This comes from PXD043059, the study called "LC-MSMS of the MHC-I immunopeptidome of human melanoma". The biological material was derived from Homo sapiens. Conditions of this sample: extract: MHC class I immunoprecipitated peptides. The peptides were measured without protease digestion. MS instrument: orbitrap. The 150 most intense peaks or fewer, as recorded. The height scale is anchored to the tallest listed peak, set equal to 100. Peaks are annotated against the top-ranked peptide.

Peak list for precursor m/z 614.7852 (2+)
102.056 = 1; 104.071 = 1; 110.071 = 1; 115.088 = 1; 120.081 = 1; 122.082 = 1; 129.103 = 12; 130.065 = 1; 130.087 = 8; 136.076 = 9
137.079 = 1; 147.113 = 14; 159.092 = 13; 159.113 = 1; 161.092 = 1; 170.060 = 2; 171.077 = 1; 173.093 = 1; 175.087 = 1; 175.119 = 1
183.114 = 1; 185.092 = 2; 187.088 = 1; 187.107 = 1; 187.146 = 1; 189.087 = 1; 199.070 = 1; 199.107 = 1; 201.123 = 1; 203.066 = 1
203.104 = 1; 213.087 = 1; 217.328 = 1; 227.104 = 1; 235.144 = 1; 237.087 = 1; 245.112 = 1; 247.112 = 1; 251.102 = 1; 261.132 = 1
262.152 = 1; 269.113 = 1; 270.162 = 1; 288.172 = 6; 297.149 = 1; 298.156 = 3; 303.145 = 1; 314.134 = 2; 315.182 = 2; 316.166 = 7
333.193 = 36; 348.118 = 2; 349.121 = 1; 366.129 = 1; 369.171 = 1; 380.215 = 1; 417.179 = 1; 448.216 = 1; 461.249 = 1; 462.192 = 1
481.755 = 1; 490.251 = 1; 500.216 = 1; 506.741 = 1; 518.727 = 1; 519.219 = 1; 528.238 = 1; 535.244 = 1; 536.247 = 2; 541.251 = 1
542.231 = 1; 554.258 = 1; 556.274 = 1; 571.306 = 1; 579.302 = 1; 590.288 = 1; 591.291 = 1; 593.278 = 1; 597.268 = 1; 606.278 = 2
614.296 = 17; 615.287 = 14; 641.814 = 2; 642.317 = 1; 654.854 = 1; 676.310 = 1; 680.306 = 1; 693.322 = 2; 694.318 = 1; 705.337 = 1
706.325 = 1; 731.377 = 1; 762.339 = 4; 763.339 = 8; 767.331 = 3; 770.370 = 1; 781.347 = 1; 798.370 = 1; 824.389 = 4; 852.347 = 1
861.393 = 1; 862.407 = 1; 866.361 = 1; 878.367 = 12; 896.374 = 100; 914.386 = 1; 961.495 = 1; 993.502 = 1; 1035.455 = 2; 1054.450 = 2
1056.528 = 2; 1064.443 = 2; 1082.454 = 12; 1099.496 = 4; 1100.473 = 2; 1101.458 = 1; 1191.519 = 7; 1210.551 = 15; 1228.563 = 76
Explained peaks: [(147.113, "y1 +K"), (333.193, "y2 +W"), (448.216, "y3 +D"), (693.322, "y6 +GTS"), (536.247, "b4"), (781.347, "b7 +GTS"), (896.374, "b8 +D"), (1082.454, "b9 +W"), (129.103, "y1-H2O"), (130.087, "y1-NH3"), (315.182, "y2-H2O"), (316.166, "y2-NH3"), (199.070, "b2-H2O"), (519.219, "b4-NH3"), (676.310, "b6-H2O"), (763.339, "b7-H2O"), (878.367, "b8-H2O"), (1064.443, "b9-H2O"), (102.056, "a1"), (189.087, "a2"), (1228.563, "precursor"), (203.066, "int(SD)"), (251.102, "int(SY)"), (136.076, "Imm-Y"), (159.092, "Imm-W"), (137.079, "Imm-Y 13C")]
Peptide matches:
1. ESYRGTSDWK: strong
Modifications: none
Chemical formula: C53H77N15O19
Theoretical neutral mass: 1227.5520 Da
Source protein: Mitochondrial import inner membrane translocase subunit Tim22 (TIMM22, Q9Y584)
Protein's organism: Homo sapiens